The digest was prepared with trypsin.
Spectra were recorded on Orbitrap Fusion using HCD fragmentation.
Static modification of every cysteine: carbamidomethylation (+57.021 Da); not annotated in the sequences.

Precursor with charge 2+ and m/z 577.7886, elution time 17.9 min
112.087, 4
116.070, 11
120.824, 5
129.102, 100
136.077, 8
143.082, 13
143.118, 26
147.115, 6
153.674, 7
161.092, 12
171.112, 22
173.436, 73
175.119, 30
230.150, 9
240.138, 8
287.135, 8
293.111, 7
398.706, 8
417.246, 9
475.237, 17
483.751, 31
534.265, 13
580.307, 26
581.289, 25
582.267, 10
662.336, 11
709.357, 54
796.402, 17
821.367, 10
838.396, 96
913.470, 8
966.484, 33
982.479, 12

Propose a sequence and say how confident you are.
STKEEYIER
Reliability: 99%

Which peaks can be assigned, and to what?
838.40 → y6
709.36 → y5
966.48 → y7
483.75 → y7 2+
175.12 → y1
580.31 → y4
475.24 → y7-NH3 2+
534.27 → y8 2+
161.09 → a2
821.37 → y6-NH3
230.15 → internal-TK
417.25 → y3
136.08 → imm(Y)
287.14 → y2-NH3
293.11 → internal-EY
112.09 → imm(R-NH3)

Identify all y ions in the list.
y1, y3, y4, y5, y6, y7 and y8.

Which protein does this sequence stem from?
Protein translocase subunit SecA (secA, Q8RI93), residues 736 to 744.

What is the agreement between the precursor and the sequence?
Expected m/z 577.7880; deviation +1.0 ppm.

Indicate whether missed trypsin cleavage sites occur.
Yes, 1: after K3.